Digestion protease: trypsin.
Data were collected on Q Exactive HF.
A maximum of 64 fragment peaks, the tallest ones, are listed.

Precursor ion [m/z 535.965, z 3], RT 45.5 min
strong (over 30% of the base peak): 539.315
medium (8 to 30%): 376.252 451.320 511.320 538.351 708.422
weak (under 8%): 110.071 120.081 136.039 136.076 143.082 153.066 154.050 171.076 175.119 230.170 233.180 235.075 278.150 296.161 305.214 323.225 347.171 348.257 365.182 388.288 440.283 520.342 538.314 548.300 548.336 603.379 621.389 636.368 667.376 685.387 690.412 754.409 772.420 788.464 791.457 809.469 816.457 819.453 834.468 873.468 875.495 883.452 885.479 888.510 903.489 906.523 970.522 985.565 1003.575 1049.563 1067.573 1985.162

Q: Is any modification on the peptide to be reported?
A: Yes. Modification list: a TMTpro tag on the N-terminus, oxidation on M7 and a TMTpro tag on K9.

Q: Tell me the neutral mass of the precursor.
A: Taking the proton mass 1.00728 off the m/z and then multiplying by 3 gives 1604.873 Da.

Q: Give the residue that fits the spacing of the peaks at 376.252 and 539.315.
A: Gap 163.063: tyrosine (Y), residue mass 163.063.

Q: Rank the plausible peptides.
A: [+304.2071]-AYPPTSM[+15.9949]SK[+304.2071]
Estimated confidence: firm

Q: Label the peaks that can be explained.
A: 451.320 [y1 +K[+304.2071]] | 538.351 [y2 +S] | 685.387 [y3 +M[+15.9949]] | 772.420 [y4 +S] | 873.468 [y5 +T] | 970.522 [y6 +P] | 1067.573 [y7 +P] | 376.252 [b1 +[+304.2071]-A] | 539.315 [b2 +Y] | 636.368 [b3 +P] | 834.468 [b5 +PT] | 520.342 [y2-H2O] | 621.389 [y3-CH4SO] | 667.376 [y3-H2O] | 708.422 [y4-CH4SO] | 754.409 [y4-H2O] | 809.469 [y5-CH4SO] | 906.523 [y6-CH4SO] | 1003.575 [y7-CH4SO] | 1049.563 [y7-H2O] | 816.457 [b5-H2O] | 903.489 [b6-H2O] | 348.257 [a1] | 511.320 [a2] | 235.075 [int(SM[+15.9949])] | 278.150 [int(PPT-H2O)] | 296.161 [int(PPT)] | 136.076 [Imm-Y] | 305.214 [intact tag]

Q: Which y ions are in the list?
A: y1, y2, y3, y4, y5, y6 and y7.